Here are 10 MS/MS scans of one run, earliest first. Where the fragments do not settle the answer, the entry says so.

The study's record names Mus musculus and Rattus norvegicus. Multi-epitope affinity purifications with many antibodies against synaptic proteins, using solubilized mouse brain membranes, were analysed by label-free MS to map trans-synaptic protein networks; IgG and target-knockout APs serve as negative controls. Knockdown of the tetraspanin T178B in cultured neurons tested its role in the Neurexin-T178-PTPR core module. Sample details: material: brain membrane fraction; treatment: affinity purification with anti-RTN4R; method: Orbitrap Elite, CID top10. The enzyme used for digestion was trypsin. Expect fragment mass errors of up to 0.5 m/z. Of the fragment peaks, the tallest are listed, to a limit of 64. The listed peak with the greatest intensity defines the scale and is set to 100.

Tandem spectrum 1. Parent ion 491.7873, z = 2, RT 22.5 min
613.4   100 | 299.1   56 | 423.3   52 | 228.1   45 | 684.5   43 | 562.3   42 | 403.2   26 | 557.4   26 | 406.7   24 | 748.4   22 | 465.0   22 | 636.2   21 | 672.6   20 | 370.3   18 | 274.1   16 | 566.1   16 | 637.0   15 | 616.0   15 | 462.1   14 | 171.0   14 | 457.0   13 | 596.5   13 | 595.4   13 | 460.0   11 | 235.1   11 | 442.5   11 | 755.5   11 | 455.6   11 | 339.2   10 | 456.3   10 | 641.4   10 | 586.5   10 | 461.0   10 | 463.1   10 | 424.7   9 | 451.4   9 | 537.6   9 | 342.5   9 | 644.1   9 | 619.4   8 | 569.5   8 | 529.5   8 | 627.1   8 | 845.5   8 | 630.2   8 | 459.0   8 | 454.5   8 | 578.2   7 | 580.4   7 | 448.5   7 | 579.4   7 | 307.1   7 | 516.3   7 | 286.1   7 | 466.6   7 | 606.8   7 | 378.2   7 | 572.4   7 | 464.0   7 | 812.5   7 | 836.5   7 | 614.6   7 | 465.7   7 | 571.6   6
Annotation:
m/z 171.0: b2
m/z 228.1: b3
m/z 299.1: b4
m/z 307.1: y5^2+
m/z 370.3: b5
m/z 378.2: y7^2+
m/z 403.2: y3
m/z 406.7: y8^2+
m/z 516.3: y4
m/z 562.3: b7-H2O
m/z 580.4: b7
m/z 613.4: y5
m/z 614.6: y5 iso1
m/z 684.5: y6
m/z 755.5: y7
m/z 812.5: y8
m/z 836.5: b9
Interpretation: (+27.99)-AAGAAPLKQK
Assignment confidence: fairly confident
Bonds covered: 7 of 9

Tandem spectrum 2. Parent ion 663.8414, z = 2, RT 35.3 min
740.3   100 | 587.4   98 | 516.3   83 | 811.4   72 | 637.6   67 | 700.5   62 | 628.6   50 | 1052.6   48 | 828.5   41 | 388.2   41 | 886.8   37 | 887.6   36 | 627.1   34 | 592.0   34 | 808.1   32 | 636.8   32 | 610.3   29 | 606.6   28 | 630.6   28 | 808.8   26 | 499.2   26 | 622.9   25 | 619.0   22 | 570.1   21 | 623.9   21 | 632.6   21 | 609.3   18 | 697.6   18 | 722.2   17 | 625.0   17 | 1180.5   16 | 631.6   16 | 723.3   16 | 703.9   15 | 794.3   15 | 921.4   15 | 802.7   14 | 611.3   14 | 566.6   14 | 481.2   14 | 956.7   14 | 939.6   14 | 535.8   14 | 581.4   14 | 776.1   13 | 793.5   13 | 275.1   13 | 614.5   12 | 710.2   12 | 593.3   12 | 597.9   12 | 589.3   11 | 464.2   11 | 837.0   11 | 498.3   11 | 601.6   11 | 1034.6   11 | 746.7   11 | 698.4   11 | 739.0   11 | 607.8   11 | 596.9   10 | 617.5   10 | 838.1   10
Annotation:
m/z 275.1: y2
m/z 388.2: y3
m/z 481.2: b4-H2O
m/z 498.3: y4-H2O
m/z 499.2: b4
m/z 516.3: y4
m/z 535.8: y9^2+
m/z 587.4: y5
m/z 609.3: b5-H2O
m/z 610.3: b5-NH3
m/z 611.3: b5-NH3 iso1
m/z 700.5: y6
m/z 740.3: b6
m/z 793.5: b7-H2O
m/z 794.3: b7-NH3
m/z 811.4: b7
m/z 828.5: y7
m/z 921.4: b8-H2O
m/z 956.7: y8
m/z 1052.6: b9
m/z 1180.5: b10
Interpretation: (+27.99)-NNNQQLAQLQK
Assignment confidence: fairly confident
Bonds covered: 9 of 10

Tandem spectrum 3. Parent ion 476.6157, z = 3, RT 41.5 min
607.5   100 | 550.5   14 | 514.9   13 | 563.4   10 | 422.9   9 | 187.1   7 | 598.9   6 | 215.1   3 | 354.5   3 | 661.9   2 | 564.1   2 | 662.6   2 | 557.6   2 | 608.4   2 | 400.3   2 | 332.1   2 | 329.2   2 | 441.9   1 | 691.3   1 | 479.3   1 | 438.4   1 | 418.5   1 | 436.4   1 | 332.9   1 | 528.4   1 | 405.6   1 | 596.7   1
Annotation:
m/z 187.1: a2
m/z 215.1: b2
m/z 422.9: y7^2+
m/z 514.9: y9^2+
m/z 550.5: y10^2+
m/z 563.4: b11^2+
m/z 607.5: y11^2+
Interpretation: DVNAAIAAIK(+57.02)TKR
Assignment confidence: tentative
Competing matches: DVNAAIAAIKTK(+57.02)R [doubtful]
The site of the modification is ambiguous.

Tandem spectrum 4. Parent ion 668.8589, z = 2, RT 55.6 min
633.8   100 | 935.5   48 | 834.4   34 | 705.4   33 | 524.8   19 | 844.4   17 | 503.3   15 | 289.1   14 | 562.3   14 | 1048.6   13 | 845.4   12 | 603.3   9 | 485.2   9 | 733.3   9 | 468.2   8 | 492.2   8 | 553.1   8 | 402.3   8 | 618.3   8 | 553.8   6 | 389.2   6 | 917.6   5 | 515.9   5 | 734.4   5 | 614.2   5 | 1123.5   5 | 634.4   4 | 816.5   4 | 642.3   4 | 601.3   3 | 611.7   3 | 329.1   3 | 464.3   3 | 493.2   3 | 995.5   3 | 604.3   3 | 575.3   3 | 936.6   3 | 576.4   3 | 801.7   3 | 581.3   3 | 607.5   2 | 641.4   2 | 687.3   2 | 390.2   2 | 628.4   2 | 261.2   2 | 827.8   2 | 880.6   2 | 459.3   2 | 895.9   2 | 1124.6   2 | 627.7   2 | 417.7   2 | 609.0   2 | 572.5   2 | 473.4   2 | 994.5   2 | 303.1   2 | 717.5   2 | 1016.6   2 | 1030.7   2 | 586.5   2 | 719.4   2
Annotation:
m/z 261.2: a2
m/z 289.1: b2
m/z 468.2: y8^2+
m/z 485.2: b4-H2O or y4-H2O
m/z 503.3: b4 or y4
m/z 524.8: y9^2+
m/z 581.3: y10^2+
m/z 601.3: y5-NH3
m/z 618.3: y5
m/z 687.3: y6-H2O
m/z 705.4: y6
m/z 719.4: b6
m/z 834.4: y7
m/z 935.5: y8
m/z 936.6: y8 iso1
m/z 1048.6: y9
Interpretation: (+27.99)-FILTESDTVKR
Assignment confidence: fairly confident
Bonds covered: 6 of 10

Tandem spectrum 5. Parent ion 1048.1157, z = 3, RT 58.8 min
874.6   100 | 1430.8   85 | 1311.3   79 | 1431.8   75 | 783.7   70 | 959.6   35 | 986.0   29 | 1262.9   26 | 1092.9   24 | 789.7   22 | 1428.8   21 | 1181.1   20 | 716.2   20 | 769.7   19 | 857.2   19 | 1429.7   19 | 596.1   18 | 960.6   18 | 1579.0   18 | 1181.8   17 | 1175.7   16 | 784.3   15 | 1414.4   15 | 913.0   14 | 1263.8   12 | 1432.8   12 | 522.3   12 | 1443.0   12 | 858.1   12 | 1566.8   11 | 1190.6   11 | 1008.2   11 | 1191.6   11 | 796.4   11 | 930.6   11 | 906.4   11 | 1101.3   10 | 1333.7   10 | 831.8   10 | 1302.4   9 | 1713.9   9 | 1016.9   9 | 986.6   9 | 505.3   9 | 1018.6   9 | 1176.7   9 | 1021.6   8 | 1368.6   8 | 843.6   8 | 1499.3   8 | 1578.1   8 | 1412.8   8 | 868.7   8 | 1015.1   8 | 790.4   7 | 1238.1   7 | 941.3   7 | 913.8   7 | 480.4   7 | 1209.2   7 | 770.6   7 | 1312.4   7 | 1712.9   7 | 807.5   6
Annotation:
m/z 505.3: b4-H2O
m/z 716.2: y13^2+
m/z 783.7: b12^2+
m/z 789.7: y14^2+
m/z 857.2: b13^2+
m/z 941.3: b15^2+
m/z 959.6: y8
m/z 960.6: y8 iso1
m/z 1175.7: y10
m/z 1176.7: y10 iso1
m/z 1333.7: y12
m/z 1368.6: y23^2+
m/z 1412.8: y13-H2O
m/z 1428.8: b11
m/z 1429.7: b11 iso1
m/z 1430.8: y13
m/z 1431.8: y13 iso1
m/z 1578.1: y14
m/z 1712.9: b13
Interpretation: (+27.99)-SYEDPYC(+57.02)DDRVHFPASTDYSTQYGLK
Assignment confidence: doubtful
Competing matches: S(+27.99)YEDPYC(+57.02)DDRVHFPASTDYSTQYGLK [doubtful]
The site of the modification is ambiguous.

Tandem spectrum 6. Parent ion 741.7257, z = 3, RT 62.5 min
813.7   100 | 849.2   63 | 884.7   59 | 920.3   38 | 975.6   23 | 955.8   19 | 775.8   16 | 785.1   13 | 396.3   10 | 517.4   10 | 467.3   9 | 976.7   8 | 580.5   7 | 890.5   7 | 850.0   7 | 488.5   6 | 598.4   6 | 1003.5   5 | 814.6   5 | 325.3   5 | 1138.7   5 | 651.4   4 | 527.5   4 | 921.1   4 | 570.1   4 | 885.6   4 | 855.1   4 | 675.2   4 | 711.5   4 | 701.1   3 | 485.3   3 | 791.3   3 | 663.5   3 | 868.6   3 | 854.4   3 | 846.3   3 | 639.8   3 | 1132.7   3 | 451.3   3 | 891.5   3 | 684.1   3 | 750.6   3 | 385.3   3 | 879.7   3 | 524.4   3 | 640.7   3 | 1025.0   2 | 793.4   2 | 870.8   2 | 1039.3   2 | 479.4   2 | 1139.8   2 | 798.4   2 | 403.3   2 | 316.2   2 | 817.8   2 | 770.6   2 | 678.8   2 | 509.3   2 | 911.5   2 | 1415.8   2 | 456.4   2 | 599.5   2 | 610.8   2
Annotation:
m/z 385.3: b4
m/z 456.4: b5
m/z 509.3: b6-H2O
m/z 527.5: b6
m/z 580.5: b7-H2O
m/z 598.4: b7
m/z 599.5: b7 iso1
m/z 750.6: y6
m/z 770.6: b9
m/z 785.1: y14^2+
m/z 813.7: y15^2+
m/z 849.2: y16^2+
m/z 884.7: y17^2+
m/z 920.3: y18^2+
m/z 955.8: y19^2+
m/z 975.6: y9
m/z 976.7: y9 iso1
m/z 1138.7: y10
m/z 1139.8: y10 iso1
Interpretation: LSLAAAAGDPFAYPGAGGLYK(+57.02)R
Assignment confidence: leaning

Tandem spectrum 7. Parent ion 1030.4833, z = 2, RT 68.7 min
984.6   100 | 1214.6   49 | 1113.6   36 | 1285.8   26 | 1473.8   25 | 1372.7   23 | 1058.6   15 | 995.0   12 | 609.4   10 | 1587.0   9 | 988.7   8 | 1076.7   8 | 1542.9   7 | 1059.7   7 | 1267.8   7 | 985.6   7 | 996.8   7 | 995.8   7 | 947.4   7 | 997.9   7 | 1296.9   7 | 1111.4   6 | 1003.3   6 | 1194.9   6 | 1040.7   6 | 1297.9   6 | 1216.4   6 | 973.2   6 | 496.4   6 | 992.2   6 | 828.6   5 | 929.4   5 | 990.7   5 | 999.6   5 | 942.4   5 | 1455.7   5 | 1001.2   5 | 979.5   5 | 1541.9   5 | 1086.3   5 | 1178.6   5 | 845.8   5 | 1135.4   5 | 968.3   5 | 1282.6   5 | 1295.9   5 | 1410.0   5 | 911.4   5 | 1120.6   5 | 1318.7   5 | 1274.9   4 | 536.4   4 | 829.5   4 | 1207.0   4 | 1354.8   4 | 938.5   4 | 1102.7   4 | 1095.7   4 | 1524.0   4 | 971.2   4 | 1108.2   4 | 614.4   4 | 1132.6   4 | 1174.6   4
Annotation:
m/z 496.4: y4
m/z 609.4: y5
m/z 828.6: b8-H2O
m/z 984.6: y8
m/z 985.6: y8 iso1
m/z 1058.6: b10-H2O
m/z 1076.7: b10
m/z 1095.7: y9-H2O
m/z 1113.6: y9
m/z 1214.6: y10
m/z 1267.8: y11-H2O
m/z 1285.8: y11
m/z 1318.7: b12-H2O
m/z 1354.8: y12-H2O
m/z 1372.7: y12
m/z 1455.7: y13-H2O
m/z 1473.8: y13
m/z 1587.0: y14
Interpretation: MN(+0.98)NILTSATEPYDLSFSR
Assignment confidence: tentative
Competing matches: MNN(+0.98)ILTSATEPYDLSFSR [tentative]
The site of the modification is ambiguous.

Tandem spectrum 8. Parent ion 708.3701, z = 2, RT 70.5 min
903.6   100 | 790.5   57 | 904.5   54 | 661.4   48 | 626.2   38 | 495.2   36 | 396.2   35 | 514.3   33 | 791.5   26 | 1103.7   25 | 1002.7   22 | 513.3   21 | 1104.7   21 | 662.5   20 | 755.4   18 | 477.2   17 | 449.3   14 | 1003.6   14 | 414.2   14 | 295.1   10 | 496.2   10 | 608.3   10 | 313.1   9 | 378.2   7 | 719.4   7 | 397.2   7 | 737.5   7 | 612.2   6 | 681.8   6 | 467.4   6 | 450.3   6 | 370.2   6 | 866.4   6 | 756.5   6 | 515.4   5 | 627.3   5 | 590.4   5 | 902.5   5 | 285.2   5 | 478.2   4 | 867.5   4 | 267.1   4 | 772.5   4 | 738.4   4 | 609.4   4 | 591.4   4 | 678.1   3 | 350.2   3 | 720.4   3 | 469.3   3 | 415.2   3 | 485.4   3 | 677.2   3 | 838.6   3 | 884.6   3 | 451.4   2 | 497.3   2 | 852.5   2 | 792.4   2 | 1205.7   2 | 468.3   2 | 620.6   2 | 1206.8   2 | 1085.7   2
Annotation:
m/z 285.2: a2
m/z 295.1: b2-H2O
m/z 313.1: b2
m/z 396.2: b3-H2O
m/z 414.2: b3
m/z 415.2: b3 iso1
m/z 495.2: b4-H2O
m/z 496.2: b4-H2O iso1
m/z 513.3: b4
m/z 514.3: y4
m/z 515.4: y4 iso1
m/z 608.3: b5-H2O
m/z 609.4: b5-H2O iso1
m/z 626.2: b5
m/z 627.3: b5 iso1
m/z 661.4: y5
m/z 662.5: y5 iso1
m/z 737.5: b6-H2O
m/z 738.4: b6-H2O iso1
m/z 755.4: b6
m/z 756.5: b6 iso1
m/z 772.5: y6-H2O
m/z 790.5: y6
m/z 791.5: y6 iso1
m/z 902.5: b7
m/z 903.6: y7
m/z 904.5: y7 iso1
m/z 1002.7: y8
m/z 1003.6: y8 iso1
m/z 1085.7: y9-H2O
m/z 1103.7: y9
m/z 1104.7: y9 iso1
Interpretation: (+27.99)-FHTVIEFPLER
Assignment confidence: fairly confident
Bonds covered: 6 of 10

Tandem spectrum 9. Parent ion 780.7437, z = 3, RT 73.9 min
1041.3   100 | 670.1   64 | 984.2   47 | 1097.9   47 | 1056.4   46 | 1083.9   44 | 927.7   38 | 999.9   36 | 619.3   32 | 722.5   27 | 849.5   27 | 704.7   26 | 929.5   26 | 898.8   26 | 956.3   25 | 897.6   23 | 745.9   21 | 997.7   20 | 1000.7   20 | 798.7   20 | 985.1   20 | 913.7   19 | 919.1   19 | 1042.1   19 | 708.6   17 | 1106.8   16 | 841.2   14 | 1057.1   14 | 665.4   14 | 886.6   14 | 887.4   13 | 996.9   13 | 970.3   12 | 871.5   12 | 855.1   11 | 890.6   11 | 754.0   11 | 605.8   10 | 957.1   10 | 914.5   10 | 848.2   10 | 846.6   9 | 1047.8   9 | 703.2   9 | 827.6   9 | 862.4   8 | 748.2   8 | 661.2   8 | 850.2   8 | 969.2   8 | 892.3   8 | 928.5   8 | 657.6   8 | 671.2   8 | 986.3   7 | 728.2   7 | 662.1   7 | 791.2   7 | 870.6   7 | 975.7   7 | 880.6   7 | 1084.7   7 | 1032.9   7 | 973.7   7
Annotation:
m/z 728.2: y13^2+
m/z 849.5: y15^2+ or b16^2+
m/z 999.9: y18^2+
m/z 1056.4: y19^2+
m/z 1097.9: b20^2+
Interpretation: VELSDVQN(+0.98)PAISITDNVLHFK
Assignment confidence: doubtful
Competing matches: VELSDVQ(+0.98)NPAISITDNVLHFK [doubtful]; VELSDVQNPAISITDN(+0.98)VLHFK [doubtful]
The site of the modification is ambiguous.

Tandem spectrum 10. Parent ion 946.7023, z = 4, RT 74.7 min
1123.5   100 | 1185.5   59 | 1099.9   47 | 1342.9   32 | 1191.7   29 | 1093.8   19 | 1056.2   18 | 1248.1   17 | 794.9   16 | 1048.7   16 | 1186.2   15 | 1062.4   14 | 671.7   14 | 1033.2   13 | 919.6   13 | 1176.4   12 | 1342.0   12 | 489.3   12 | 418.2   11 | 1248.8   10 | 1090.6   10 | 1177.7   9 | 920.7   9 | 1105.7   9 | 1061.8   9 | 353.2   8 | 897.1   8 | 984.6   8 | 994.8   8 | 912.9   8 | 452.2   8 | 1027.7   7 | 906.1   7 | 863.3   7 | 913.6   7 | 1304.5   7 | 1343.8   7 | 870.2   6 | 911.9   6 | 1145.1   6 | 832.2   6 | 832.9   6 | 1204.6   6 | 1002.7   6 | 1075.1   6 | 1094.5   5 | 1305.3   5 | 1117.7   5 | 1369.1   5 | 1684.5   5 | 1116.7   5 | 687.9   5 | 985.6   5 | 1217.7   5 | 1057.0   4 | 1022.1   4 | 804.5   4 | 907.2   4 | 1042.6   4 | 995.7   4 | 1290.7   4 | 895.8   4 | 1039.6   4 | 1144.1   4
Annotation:
m/z 418.2: y3
m/z 489.3: y4
m/z 804.5: y7
m/z 919.6: y8
m/z 920.7: y8 iso1
m/z 1048.7: y9 or b18^2+
m/z 1061.8: b28^3+
m/z 1075.1: y19^2+
m/z 1177.7: y10
m/z 1290.7: y11
m/z 1304.5: b23^2+
m/z 1369.1: b24^2+
Interpretation: (+27.99)-RRPHSLSITPEAFDSDEELGDILEEDDSLAWGR
Assignment confidence: doubtful